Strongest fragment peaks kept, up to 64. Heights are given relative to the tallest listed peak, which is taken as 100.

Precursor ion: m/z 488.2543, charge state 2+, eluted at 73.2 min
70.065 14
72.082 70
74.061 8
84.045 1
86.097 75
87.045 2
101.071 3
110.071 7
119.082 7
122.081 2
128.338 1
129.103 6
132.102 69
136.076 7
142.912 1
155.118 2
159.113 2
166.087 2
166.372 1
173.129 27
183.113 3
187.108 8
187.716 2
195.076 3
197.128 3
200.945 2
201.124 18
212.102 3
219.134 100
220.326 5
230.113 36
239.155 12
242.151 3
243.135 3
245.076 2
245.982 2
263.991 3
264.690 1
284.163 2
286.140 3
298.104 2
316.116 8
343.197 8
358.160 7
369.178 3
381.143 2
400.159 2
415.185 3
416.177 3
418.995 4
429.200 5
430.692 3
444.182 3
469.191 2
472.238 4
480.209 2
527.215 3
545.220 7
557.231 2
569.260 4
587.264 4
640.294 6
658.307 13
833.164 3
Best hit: TQIEDAVSL (99%)
Modified residues: none
Calculated mass: 974.4920 Da
Error: +2.1 ppm
Share of listed intensity explained: 75%
Bonds covered: 7 of 8
Organism: Homo sapiens
Precursor neutral mass: 974.494 Da
What each peak is: 72.082 = Imm-V, 74.061 = a1, 84.045 = Imm-E-18, 86.097 = Imm-L/I, 101.071 = Imm-Q, 132.102 = y1, 159.113 = VS-28 internal, 187.108 = VS internal, 201.124 = y2-18, 212.102 = b2-18, 219.134 = y2, 230.113 = b2, 242.151 = QI internal, 243.135 = IE internal, 245.076 = ED internal, 286.140 = DAV internal, 298.104 = EDA-18 internal, 316.116 = EDA internal, 343.197 = b3, 358.160 = IED internal, 415.185 = EDAV internal, 429.200 = IEDA internal, 472.238 = b4, 569.260 = b5-18, 587.264 = b5, 640.294 = b6-18, 658.307 = b6

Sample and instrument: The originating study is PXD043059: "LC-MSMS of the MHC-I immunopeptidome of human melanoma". The sample was prepared from Homo sapiens. Conditions of this sample: extract: MHC class I immunoprecipitated peptides. Peptides analyzed as is, no protease digest. These spectra were measured on orbitrap.